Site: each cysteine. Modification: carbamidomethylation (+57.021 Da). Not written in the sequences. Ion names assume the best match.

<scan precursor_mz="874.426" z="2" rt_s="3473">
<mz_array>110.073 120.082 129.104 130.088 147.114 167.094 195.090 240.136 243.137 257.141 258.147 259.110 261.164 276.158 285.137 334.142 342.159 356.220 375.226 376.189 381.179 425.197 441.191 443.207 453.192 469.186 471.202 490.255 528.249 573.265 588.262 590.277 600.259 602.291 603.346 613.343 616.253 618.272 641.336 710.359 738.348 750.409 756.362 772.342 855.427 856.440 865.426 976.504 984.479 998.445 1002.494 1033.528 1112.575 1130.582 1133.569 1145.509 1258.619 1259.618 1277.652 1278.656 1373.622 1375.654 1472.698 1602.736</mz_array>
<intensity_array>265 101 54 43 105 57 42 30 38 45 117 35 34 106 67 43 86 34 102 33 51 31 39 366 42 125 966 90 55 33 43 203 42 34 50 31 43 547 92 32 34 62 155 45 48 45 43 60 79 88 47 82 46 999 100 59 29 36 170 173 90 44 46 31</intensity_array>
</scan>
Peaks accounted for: y1 +K at 147.11, y2 +E at 276.16, y3 +V at 375.23, y4 +D at 490.26, y6 +FL at 750.41, y8 +PE at 976.50, y9 +G at 1033.53, y10 +P at 1130.58, y11 +F at 1277.65, b3 +[Acetyl]-SFG at 334.14, b4 +H at 471.20, b5 +F at 618.27, b7 +PG at 772.34, b9 +PE at 998.45, b10 +F at 1145.51, b10^2+ at 573.27, b12 +LD at 1373.62, b13 +V at 1472.70, y1-18 at 129.10, y1-17 at 130.09, y2-18 at 258.15, y10-18 at 1112.58, b2-18 at 259.11, b4-18 at 453.19, b5-18 at 600.26, a4 at 443.21, a5 at 590.28, precursor-18^2+ at 865.43, internal GH-28 at 167.09, internal GH at 195.09, internal HF-28 at 257.14, internal FL at 261.16, internal HF at 285.14, internal FGH at 342.16, internal FLD at 376.19, internal PGPE at 381.18, internal PGPEF at 528.25, internal PEFLD at 602.29, internal PGPEFL at 641.34, imm. H at 110.07, imm. F at 120.08, y11 isotope at 1278.66
Shortlist:
  [Acetyl]-SFGHFPGPEFLDVEK [high, 99%]
Modifications: acetylation on the N-terminus; Monoisotopic mass: 1746.8253 Da; Intensity explained: 84%; Cleavages seen: 11 of 14; Source protein: Rho GTPase-activating protein 12 (ARHGAP12, Q8IWW6); Location: 176-190; Order not shown by the fragments: S1-G3, P8-E9

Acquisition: Sample from Homo sapiens. The protease here was trypsin. The experiment used HCD for fragmentation.